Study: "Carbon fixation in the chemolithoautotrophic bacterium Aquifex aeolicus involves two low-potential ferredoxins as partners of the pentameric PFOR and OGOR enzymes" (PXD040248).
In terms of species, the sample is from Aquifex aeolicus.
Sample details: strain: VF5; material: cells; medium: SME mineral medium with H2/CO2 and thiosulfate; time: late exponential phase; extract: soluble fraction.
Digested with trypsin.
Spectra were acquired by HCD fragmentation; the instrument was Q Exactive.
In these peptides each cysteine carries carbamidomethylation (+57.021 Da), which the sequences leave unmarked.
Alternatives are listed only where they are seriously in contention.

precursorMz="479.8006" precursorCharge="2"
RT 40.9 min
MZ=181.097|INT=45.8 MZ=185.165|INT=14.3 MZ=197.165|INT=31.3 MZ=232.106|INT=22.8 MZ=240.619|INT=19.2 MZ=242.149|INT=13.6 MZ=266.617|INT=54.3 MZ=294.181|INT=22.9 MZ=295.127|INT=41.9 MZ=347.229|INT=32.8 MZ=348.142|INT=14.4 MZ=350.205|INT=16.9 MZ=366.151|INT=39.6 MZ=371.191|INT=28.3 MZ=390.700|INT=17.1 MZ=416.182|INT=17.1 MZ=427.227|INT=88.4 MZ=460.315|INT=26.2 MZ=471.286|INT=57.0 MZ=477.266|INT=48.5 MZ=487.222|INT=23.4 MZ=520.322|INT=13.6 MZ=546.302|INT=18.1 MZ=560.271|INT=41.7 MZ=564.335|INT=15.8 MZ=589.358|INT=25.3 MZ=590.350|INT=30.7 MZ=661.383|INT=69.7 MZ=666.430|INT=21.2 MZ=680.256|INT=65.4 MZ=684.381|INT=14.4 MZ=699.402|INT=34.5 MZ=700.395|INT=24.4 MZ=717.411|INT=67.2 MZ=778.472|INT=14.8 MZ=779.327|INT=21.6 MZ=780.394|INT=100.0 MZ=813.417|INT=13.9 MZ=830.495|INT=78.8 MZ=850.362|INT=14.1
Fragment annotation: y3 +SLK = 347.229; y4 +I = 460.315; y5 +E = 589.358; y6 +Q = 717.411; y7 +L = 830.495; b6 = 699.402; b6++ = 350.205; y6-NH3 = 700.395; prec-NH3++ = 471.286; internal LQE = 371.191
Shortlist:
1) KLQEISLK - very strong
Elemental formula: C43H79N11O13
Theoretical neutral mass: 957.5859 Da
Mass error: +0.8 ppm
Intensity explained: 29%
Protein match: D-alanine--D-alanine ligase (ddl, O66806)
Location: 224-231
Species: Aquifex aeolicus
Stretches of unproven order: L7-K8
Probable second peptide in the scan: HNNPCGVALGSSVK (3+, m/z 480.57): b3 = 366.151; y5 = 477.266; y6 = 590.350; y7 = 661.383; b6 = 680.256; b7 = 779.327; b8 = 850.362